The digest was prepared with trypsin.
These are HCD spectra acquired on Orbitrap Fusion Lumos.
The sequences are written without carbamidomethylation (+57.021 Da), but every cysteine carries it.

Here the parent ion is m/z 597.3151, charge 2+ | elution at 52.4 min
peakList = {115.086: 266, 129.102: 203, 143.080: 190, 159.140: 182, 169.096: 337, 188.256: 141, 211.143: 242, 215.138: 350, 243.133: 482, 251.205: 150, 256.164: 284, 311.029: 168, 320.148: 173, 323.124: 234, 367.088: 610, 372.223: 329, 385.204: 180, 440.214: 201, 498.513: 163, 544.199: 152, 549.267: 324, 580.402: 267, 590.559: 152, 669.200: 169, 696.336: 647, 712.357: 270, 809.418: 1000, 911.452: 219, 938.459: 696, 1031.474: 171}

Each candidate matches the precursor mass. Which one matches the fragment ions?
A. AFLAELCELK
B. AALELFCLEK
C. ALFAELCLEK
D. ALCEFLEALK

Final answer: B, AALELFCLEK. b and y ions matched in the spectrum: 1 for A, 7 for B, 1 for C and 0 for D.

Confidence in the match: high
Fragment assignments:
115.086,a2
129.102,y1-18
143.080,b2
215.138,int LE-28
243.133,int LE
256.164,b3
385.204,b4
549.267,y4
696.336,y5
809.418,y6
938.459,y7